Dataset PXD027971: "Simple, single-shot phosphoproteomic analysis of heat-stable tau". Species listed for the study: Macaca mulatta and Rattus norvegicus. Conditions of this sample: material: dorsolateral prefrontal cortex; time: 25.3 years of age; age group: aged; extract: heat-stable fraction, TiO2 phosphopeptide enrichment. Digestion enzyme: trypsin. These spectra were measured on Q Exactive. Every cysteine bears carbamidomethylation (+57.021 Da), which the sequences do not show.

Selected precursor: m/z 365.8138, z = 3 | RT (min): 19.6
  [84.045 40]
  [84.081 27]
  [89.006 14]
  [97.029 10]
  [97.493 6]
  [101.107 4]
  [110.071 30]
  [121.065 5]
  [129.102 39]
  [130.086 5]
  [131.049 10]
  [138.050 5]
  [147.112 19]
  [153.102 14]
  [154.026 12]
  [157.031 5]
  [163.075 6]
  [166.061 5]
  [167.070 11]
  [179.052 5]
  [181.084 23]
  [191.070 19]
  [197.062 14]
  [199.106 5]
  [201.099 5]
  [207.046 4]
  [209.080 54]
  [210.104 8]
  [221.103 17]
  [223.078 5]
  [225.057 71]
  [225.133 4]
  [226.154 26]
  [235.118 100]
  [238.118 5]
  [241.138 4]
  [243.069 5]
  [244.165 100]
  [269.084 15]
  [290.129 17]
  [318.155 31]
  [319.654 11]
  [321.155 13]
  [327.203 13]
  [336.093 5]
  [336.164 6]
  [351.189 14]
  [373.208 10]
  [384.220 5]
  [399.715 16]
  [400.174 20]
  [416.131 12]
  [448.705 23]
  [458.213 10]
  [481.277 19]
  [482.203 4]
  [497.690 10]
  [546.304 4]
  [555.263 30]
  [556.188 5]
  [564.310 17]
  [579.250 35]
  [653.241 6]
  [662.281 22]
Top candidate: TPHT(+79.97)PGT(+79.97)PK
Confidence: 0.99
Alternative assignments: none
Mods: phosphorylation on T4 and phosphorylation on T7; Error: -0.3 ppm; Share of listed intensity explained: 44%; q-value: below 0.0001; Neutral mass: 1094.420 Da; Order not fixed by the main ion series: G6-T7
Labelled peaks:
y1 147.112
y2 244.165
y4 482.203
y5 579.250
y5^2 290.129
y8^2 497.690
b2 199.106
b3 336.164
y1-H2O 129.102
y1-NH3 130.086
y2-H2O 226.154
y3-H3PO4 327.203
y4-H3PO4 384.220
y5-H3PO4 481.277
y5-H3PO4^2 241.138
y6-H3PO4 662.281
y7-H3PO4^2 400.174
y8-H3PO4^2 448.705
b3-H2O 318.155
b4-H3PO4^2 210.104
b6-H2O 653.241
internal-T(+79.97)PG 336.093
internal-PHT(+79.97) 416.131
Imm-K-NH3 84.081
Imm-K 101.107
Imm-H 110.071